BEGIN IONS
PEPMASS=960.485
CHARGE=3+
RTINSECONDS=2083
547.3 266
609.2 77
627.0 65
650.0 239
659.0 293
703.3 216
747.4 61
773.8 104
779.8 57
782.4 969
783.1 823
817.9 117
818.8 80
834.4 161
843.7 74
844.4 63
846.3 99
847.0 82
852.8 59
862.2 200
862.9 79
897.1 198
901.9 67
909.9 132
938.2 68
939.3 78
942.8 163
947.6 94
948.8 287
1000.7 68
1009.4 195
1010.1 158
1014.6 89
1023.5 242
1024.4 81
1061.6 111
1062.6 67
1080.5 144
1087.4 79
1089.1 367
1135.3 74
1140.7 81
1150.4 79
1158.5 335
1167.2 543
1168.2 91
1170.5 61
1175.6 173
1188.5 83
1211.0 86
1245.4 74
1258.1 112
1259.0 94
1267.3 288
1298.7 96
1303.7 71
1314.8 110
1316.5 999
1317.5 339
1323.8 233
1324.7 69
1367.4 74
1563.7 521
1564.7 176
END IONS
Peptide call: VYSHLM[Oxidation]DPQTGAPYQNNLMGVSIISK (98%)
Explained intensity: 68%
Backbone bonds with an ion: 17 of 25
Source protein: FAD:protein FMN transferase (apbE1, F9UMN9)
Observed mass: 2878.433 Da
Residues the ladder does not order: V1-L5, P8-Q9, P13-Y14, G20-V21, S25-K26
Peak assignments:
547.3	y5
703.3	y7
834.4	y8
947.6	y9
1061.6	y10
1175.6	y11
1303.7	y12
1563.7	y14
782.4	y14^2+
817.9	y15^2+
846.3	y16^2+
897.1	y17^2+
1009.4	y19^2+
1140.7	y21^2+
747.4	b6
862.2	b7
1087.4	b9
1188.5	b10
1245.4	b11
1316.5	b12
659.0	b12^2+
852.8	b15^2+
909.9	b16^2+
1023.5	b18^2+
1089.1	b19^2+
1167.2	b21^2+
1211.0	b22^2+
1267.3	b23^2+
1323.8	b24^2+
1170.5	b10-H2O
779.8	b14-H2O^2+
1014.6	b18-H2O^2+
1258.1	b23-H2O^2+
1314.8	b24-H2O^2+
1062.6	y10 isotope
1317.5	b12 isotope
1564.7	y14 isotope

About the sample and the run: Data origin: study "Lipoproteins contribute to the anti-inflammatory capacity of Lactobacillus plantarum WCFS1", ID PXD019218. Sample from Lactiplantibacillus plantarum WCFS1. Recorded for this sample: strain: WCFS1; material: culture supernatant proteins; medium: chemically defined medium; extract: TCA precipitation, SDS-PAGE gel slices; genotype: lgt deletion mutant; fraction: gel slice 5. Proteins were cut into peptides with trypsin. MS2 spectra: CID, acquired on LTQ Orbitrap. MS2 resolution: low (0.5 m/z tolerance).